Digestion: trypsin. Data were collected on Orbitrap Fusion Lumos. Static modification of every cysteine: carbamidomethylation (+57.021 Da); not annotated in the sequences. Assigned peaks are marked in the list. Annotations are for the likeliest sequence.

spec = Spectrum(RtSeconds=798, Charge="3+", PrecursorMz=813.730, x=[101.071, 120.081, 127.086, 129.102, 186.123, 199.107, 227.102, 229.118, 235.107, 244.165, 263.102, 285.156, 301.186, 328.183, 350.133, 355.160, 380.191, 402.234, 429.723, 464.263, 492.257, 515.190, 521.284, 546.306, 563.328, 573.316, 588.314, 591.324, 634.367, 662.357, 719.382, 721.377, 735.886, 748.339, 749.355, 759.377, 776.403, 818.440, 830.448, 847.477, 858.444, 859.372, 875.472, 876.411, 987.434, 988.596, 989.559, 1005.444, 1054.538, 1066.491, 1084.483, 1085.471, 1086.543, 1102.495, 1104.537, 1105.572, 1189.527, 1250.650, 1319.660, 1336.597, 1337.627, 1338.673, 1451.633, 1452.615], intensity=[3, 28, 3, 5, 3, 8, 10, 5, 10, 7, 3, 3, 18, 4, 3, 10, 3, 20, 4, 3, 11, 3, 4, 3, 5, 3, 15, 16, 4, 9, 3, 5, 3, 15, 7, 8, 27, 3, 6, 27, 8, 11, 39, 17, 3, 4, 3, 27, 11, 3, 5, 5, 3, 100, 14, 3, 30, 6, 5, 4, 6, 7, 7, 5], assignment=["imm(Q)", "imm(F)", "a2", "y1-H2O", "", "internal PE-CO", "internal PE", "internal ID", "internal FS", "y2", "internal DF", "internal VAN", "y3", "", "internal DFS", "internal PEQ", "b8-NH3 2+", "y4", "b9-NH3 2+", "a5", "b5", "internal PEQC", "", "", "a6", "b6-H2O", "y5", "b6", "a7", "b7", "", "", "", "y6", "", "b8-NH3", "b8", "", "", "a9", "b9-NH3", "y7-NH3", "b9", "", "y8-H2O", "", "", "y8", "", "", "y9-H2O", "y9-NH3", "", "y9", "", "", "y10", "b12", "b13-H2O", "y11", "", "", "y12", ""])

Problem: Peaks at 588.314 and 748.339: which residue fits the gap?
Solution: The residue matching the gap of 160.025 is cysteine (C) with carbamidomethylation, residue mass 160.031.

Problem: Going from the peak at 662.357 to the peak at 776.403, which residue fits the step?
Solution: The two peaks differ by 114.046; this matches asparagine (N), residue mass 114.043.

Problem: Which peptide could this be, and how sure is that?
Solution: GPSLHVANVIDFSPEQCWTGPK [99%]